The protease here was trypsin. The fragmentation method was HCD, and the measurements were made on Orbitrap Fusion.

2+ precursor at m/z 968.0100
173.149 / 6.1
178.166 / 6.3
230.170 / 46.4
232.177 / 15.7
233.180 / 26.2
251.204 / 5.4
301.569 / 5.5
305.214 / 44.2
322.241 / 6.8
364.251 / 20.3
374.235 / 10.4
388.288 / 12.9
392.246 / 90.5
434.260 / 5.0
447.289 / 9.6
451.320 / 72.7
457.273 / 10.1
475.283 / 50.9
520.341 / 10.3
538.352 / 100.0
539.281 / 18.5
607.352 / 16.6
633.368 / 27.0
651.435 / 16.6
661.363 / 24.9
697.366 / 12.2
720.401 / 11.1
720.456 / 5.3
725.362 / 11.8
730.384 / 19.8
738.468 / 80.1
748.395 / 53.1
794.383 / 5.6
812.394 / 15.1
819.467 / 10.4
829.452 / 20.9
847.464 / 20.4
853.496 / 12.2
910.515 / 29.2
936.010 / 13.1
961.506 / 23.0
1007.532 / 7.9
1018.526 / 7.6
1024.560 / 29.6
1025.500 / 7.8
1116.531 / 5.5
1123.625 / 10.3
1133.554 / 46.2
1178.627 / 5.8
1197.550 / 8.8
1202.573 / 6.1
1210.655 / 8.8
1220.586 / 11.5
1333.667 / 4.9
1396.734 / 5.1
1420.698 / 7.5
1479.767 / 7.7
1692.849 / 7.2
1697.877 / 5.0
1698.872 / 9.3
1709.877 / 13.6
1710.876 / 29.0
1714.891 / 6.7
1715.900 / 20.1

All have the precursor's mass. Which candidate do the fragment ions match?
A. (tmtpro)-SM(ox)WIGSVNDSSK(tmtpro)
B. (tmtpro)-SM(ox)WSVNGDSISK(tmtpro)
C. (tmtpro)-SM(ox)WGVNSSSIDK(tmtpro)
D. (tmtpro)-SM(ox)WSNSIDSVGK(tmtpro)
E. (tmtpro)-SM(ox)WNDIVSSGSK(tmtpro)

B, that is, (tmtpro)-SM(ox)WSVNGDSISK(tmtpro).

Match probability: 0.99
Marked peaks: y1 451.320, y2 538.352, y3 651.435, y4 738.468, y5 853.496, y6 910.515, y7 1024.560, y8 1123.625, y9 1210.655, y10 1396.734, b1 392.246, b2 539.281, b3 725.362, b4 812.394, b6 1025.500, b8 1197.550, y2-H2O 520.341, y4-H2O 720.456, y7-NH3 1007.532, y11-CH4SO 1479.767, b2-CH4SO 475.283, b3-CH4SO 661.363, b4-CH4SO 748.395, b4-H2O 794.383, b5-CH4SO 847.464, b6-CH4SO 961.506, b7-CH4SO 1018.526, b8-CH4SO 1133.554, b9-CH4SO 1220.586, b10-CH4SO 1333.667, b11-CH4SO 1420.698, a1 364.251, a3 697.366, parent-CH4SO^2 936.010, intact tag 305.214